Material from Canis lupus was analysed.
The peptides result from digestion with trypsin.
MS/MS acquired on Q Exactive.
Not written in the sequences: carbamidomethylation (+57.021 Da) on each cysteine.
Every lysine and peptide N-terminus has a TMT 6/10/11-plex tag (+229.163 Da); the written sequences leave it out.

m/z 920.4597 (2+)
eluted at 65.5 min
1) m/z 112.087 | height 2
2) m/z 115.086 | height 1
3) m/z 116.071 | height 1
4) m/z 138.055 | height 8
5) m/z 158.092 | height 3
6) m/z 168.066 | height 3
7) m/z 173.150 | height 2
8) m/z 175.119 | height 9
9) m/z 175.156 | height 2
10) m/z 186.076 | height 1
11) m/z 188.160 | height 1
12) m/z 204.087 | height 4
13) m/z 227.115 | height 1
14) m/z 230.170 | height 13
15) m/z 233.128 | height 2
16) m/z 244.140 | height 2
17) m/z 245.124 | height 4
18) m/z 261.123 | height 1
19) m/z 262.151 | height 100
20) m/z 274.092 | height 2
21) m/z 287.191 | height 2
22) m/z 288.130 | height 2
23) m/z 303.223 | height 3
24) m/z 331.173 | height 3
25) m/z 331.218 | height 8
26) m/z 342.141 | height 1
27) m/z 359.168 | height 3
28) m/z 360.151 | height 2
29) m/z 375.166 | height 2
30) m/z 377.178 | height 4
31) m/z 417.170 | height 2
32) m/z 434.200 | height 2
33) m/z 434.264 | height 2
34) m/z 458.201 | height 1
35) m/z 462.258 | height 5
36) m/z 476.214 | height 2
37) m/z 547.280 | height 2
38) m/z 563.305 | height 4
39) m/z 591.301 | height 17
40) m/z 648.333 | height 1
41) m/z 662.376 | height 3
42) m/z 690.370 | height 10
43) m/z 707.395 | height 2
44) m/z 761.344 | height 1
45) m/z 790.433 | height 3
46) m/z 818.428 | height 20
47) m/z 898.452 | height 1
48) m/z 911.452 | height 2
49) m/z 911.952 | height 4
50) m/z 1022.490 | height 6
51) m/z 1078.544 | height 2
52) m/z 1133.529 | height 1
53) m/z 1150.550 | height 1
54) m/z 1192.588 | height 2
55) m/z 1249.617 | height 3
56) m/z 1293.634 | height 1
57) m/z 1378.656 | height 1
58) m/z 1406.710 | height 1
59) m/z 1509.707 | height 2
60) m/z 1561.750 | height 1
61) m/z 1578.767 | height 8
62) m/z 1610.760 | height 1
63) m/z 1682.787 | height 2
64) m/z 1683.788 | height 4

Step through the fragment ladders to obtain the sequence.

With a charge of 2+, the precursor at m/z 920.4597 amounts to 1838.905 Da as a neutral molecule.

Here is the y series, read from the C-terminus and starting from water plus a proton (19.018):
y1 175.119: +156.101 = R
y2 262.151: +87.032 = S
y3 377.178: +115.027 = tentatively D
y4 434.200: +57.022 = G
y5 547.280: +113.080 = L/I
y6 648.333: +101.053 = T
y ion 1022.490: +374.157 = an open gap
y ion 1150.550: +128.060 = Q
y ion 1249.617: +99.067 = V
y ion 1378.656: +129.039 = E
y ion 1509.707: +131.051 = M
MH+ exceeds the last y ion by 330.21, corresponding to T with the terminal +229.16

The b ions, taken from the N-terminus, build up from a proton (1.007):
b1 331.218: +330.211 = T with the terminal +229.16
b2 462.258: +131.040 = M
b3 591.301: +129.043 = E
b4 690.370: +99.069 = V
b5 818.428: +128.058 = Q
b7 1078.544: +260.116 = a mass that would fit L/I + M(+15.99), or P + Y
b8 1192.588: +114.044 = N
b9 1293.634: +101.046 = T
b10 1406.710: +113.076 = L/I
b12 1578.767: +172.057 = a mass that would fit D + G
MH+ - H2O - last b ion: 243.13 = a mass that would fit R + S

Reading, N- to C-terminus: TMEVQ[gap 260.116]NTLG[gap 115.027]SR (unresolved stretches are given as masses). L = Leu or Ile.

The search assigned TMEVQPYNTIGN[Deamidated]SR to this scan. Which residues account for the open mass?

260.116: PY, 260.116 by calculation
115.027: N[Deamidated], 115.027 by calculation
Its calculated mass is 1838.904 Da, and the precursor gives 1838.905.

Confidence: firm
Labelled peaks: Imm-R-NH3 at 112.087, y1-NH3 at 158.092, y1 at 175.119, cleaved tag at 230.170, int PY-CO at 233.128, y2-H2O at 244.140, y2-NH3 at 245.124, int PY at 261.123, y2 at 262.151, a1 at 303.223, b1 at 331.218, y3-H2O at 359.168, y3-NH3 at 360.151, int PYN at 375.166, y3 at 377.178, y4-NH3 at 417.170, y4 at 434.200, a2 at 434.264, b2 at 462.258, int PYNT at 476.214, y5 at 547.280, a3 at 563.305, b3 at 591.301, y6 at 648.333, a4 at 662.376, b4 at 690.370, a5 at 790.433, b5 at 818.428, b6-NH3 at 898.452, prec-H2O++ at 911.452, prec-NH3++ at 911.952, y9 at 1022.490, b7 at 1078.544, y10-NH3 at 1133.529, y10 at 1150.550, b8 at 1192.588, y11 at 1249.617, b9 at 1293.634, y12 at 1378.656, b10 at 1406.710, y13 at 1509.707, b12-NH3 at 1561.750, b12 at 1578.767